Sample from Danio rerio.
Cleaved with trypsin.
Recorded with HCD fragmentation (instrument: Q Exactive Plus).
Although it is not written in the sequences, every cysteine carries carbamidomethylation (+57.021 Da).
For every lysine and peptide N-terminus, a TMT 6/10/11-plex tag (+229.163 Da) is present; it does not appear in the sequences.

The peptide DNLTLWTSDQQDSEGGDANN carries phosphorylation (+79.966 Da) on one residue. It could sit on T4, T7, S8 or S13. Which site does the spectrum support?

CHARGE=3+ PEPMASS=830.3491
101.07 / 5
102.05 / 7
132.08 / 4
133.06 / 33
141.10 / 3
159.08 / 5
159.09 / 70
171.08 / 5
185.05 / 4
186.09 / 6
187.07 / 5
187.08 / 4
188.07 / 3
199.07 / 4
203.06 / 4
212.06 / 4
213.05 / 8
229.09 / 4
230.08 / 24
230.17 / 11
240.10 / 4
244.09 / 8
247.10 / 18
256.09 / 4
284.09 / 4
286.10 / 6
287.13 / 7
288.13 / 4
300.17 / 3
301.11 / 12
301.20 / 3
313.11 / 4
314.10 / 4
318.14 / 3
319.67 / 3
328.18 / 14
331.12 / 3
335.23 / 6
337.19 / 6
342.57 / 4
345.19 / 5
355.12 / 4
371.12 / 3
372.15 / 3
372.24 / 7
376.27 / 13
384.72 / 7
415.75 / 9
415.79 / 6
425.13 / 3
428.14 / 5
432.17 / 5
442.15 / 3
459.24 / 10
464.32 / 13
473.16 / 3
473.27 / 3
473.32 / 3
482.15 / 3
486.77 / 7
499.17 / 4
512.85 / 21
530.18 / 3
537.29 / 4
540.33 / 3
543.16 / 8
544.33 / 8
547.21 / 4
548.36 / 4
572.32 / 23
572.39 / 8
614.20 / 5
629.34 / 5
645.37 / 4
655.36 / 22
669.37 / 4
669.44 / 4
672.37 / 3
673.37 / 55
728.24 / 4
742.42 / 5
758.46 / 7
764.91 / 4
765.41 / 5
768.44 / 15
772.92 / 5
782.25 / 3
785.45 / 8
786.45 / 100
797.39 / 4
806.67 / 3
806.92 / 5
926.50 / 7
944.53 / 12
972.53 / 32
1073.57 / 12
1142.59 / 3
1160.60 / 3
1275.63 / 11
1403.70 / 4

Site assignment: S13 (DNLTLWTSDQQDS[Phospho]EGGDANN). Looking at b8 at 1160.60, b9 at 1275.63 and b10 at 1403.70, the match is with S13, not with S8. A fit to b7 at 1073.57, b9 at 1275.63 and b10 at 1403.70 is obtained with S13 and not with T7. b4 at 673.37, b5 at 786.45 and b6 at 972.53 can be matched with the modification on S13, but not with it on T4.

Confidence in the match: 0.99
Assigned peaks: 133.06 (y1), 247.10 (y2), 318.14 (y3), 547.21 (y6), 345.19 (b1), 459.24 (b2), 572.32 (b3), 673.37 (b4), 786.45 (b5), 972.53 (b6), 1073.57 (b7), 1160.60 (b8), 1275.63 (b9), 1403.70 (b10), 229.09 (y2-H2O), 230.08 (y2-NH3), 301.11 (y3-NH3), 473.16 (y5-NH3), 530.18 (y6-NH3), 655.36 (b4-H2O), 768.44 (b5-H2O), 1142.59 (b8-H2O), 544.33 (a3), 645.37 (a4), 758.46 (a5), 944.53 (a6), 159.08 (internal EG-CO), 185.05 (internal SD-H2O), 186.09 (internal AN), 187.07 (internal EG), 203.06 (internal SD), 244.09 (internal DQ), 288.13 (internal WT), 300.17 (internal LW), 313.11 (internal SDQ-H2O), 331.12 (internal SDQ), 372.15 (internal DQQ), 432.17 (internal TSDQ), 101.07 (Q immonium), 102.05 (E immonium), 159.09 (W immonium), 230.17 (tag ion)